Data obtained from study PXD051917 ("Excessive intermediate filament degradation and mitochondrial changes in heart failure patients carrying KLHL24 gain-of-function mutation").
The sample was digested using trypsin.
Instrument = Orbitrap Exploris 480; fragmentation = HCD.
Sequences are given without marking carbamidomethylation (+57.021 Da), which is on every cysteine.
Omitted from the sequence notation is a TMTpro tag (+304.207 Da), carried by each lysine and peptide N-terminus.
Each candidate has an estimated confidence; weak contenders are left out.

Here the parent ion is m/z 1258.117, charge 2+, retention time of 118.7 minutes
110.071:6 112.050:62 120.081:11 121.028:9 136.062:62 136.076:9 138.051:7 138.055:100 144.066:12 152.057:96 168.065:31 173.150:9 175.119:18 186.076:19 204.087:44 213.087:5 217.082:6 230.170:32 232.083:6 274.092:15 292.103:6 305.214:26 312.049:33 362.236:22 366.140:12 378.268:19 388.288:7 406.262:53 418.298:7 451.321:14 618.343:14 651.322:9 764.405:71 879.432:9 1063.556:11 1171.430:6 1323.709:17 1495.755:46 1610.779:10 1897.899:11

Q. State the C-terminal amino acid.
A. R (arginine).

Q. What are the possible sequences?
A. TPDGTEN[+0.9840]GDFLALDLGGTNFR, 99%

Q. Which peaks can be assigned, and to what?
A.
Imm-F: 120.081
y1+: 175.119
tag ion: 305.214
a1+: 378.268
b1+: 406.262
b3+: 618.343
y6+: 651.322
y7+: 764.405
y8+: 879.432
y10+: 1063.556
y12+: 1323.709
y14+: 1495.755
y15+: 1610.779
y18+: 1897.899

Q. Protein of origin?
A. Hexokinase-1 (HK1, P19367), residues 519 to 539.